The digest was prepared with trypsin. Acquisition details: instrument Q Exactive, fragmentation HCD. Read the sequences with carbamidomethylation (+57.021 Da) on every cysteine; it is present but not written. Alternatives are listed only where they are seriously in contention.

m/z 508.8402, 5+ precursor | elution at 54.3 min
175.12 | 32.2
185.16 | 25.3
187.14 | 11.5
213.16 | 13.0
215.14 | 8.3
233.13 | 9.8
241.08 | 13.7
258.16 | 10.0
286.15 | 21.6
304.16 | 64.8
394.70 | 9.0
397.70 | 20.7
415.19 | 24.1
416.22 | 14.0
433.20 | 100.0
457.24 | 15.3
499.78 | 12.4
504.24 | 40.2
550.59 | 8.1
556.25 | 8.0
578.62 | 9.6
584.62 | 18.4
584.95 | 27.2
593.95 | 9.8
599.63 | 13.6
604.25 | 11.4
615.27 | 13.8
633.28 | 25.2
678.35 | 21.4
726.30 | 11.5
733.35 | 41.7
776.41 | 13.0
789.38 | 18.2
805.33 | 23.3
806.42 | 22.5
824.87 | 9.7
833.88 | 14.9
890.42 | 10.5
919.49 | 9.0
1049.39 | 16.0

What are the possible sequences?
- WREMSDEDKKPYTIQEAEER 0.99

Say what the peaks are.
175.12: y1; 304.16: y2; 433.20: y3; 504.24: y4; 633.28: y5; 805.33: b6; 1049.39: b8; 833.88: b13(2+); 556.25: b13(3+); 890.42: b14(2+); 593.95: b14(3+); 286.15: y2-H2O; 415.19: y3-H2O; 615.27: y5-H2O; 824.87: b13-H2O(2+); 187.14: internal TI-CO; 215.14: internal TI

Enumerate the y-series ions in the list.
y1, y2, y3, y4 and y5.